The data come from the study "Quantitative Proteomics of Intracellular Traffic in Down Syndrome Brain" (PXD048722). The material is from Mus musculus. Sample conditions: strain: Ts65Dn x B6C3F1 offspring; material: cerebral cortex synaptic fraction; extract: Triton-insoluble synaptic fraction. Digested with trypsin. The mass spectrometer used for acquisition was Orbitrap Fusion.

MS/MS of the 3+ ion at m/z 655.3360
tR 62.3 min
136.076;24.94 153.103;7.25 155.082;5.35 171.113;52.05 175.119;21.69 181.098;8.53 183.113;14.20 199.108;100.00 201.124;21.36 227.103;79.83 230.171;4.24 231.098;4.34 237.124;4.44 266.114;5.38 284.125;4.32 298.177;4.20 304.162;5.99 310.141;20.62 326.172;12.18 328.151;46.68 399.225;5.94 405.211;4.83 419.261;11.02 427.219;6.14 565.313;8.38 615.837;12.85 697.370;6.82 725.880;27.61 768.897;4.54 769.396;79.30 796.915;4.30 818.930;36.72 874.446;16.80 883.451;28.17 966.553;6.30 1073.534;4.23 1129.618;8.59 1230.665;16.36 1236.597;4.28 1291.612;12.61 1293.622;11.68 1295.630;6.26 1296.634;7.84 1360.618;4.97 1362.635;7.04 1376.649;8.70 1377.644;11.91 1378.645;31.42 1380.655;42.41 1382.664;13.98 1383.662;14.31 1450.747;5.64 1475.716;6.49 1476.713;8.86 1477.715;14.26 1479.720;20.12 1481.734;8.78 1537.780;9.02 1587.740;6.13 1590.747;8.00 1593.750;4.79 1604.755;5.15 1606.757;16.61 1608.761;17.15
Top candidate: TPEVSGYTYEK[TMTpro]TER (secure)
PTMs: a TMTpro tag on K11
Molecular formula: C80[13C]7H135N19[15N]2O30
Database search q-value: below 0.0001
From protein: Microtubule-associated protein 1B (Map1b, P14873)
Position in protein: 1962-1975
Organism: Mus musculus
Measured neutral mass: 1962.986 Da
Fragment matches:
136.076  Y immonium
171.113  a2
175.119  y1
181.098  b2-H2O
199.108  b2
227.103  int PE
231.098  int TE
304.162  y2
310.141  b3-H2O
326.172  int PEV
328.151  b3
399.225  a4
405.211  y3
419.261  y4++
427.219  b4
565.313  y6++
615.837  y7++
697.370  y8++
725.880  y9++
769.396  y10++
818.930  y11++
874.446  y12-H2O++
883.451  y12++
966.553  y5
1129.618  y6
1230.665  y7
1450.747  y9
1537.780  y10